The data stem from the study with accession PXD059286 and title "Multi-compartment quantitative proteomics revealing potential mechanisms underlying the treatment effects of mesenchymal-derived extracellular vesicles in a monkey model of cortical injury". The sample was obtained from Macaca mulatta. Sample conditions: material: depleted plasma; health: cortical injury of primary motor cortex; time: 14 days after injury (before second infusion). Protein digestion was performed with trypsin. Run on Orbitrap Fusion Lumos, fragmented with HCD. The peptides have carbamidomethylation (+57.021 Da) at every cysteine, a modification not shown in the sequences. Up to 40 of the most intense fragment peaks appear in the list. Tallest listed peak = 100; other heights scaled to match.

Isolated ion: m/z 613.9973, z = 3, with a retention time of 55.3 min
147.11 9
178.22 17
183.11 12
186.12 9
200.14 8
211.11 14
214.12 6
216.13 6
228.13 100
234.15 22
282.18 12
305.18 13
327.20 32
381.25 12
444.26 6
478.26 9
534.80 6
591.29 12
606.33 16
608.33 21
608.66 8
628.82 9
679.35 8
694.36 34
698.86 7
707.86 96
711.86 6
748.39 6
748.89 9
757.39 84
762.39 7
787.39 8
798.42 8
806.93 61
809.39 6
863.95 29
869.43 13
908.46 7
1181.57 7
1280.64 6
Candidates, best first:
1. LNVVGTHRIEDGMLASK | 99%
Modified residues: none
Formula: C78H134N24O25S
Error: +1.5 ppm
Cleavages seen: 11 of 16
Taxon: Macaca mulatta
Observed mass: 1838.970 Da
Residues whose order the peaks leave open: H7-D11, G12-M13
What each peak is:
* 147.11 = y1
* 186.12 = internal NV-CO
* 200.14 = a2
* 211.11 = b2-NH3
* 214.12 = internal NV
* 216.13 = y2-H2O
* 228.13 = b2
* 234.15 = y2
* 305.18 = y3
* 327.20 = b3
* 606.33 = y6
* 628.82 = y11++
* 679.35 = y12++
* 698.86 = y13-H2O++
* 707.86 = y13++
* 711.86 = b13++
* 748.39 = y14-H2O++
* 748.89 = y14-H2O++ M+1
* 757.39 = y14++
* 798.42 = y15-NH3++
* 806.93 = y15++
* 863.95 = y16++